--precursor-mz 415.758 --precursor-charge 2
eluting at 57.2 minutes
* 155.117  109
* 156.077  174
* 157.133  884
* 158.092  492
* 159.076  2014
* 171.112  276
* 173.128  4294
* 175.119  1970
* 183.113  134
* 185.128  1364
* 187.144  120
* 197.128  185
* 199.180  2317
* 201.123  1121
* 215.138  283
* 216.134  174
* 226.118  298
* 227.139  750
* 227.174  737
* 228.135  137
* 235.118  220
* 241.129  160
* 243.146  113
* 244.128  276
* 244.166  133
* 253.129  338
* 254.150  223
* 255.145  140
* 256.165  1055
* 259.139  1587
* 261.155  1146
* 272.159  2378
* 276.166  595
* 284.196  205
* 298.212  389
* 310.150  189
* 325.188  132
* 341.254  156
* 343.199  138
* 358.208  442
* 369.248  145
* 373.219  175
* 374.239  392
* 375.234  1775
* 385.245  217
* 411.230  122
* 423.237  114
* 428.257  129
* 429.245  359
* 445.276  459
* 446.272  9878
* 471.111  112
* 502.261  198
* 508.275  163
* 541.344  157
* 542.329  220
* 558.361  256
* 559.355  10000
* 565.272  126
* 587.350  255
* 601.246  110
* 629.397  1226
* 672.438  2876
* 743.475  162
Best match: SAIIAVTR
Confidence: 99%
Modified residues: none | Elemental formula: C36H67N11O11 | Theoretical neutral mass: 829.5022 Da | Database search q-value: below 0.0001 | Protein match: Twin-arginine translocation pathway signal sequence domain protein (SPO1860, Q5LSA8) | Organism: Ruegeria pomeroyi | Neutral mass: 829.501 Da | Order not fixed by the main ion series: none
Identified fragments:
  175.119 y1
  276.166 y2
  375.234 y3
  446.272 y4
  559.355 y5
  672.438 y6
  743.475 y7
  159.076 b2
  272.159 b3
  385.245 b4
  158.092 y1-17
  259.139 y2-17
  358.208 y3-17
  428.257 y4-18
  429.245 y4-17
  541.344 y5-18
  542.329 y5-17
  254.150 b3-18
  244.166 a3
  157.133 int. AI-28
  171.112 int. AV
  173.128 int. VT-28
  183.113 int. VT-18
  185.128 int. AI
  199.180 int. II-28
  201.123 int. VT
  227.174 int. II
  284.196 int. IAV
  298.212 int. AII
  369.248 int. AIIA

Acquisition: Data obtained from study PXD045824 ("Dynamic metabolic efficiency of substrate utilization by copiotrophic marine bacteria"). Species listed for the study: Alteromonas macleodii and Ruegeria pomeroyi DSS-3. Sample conditions: strain: DSS-3; material: cells; medium: acetate. Digestion was done with trypsin. Instrument: Orbitrap Fusion.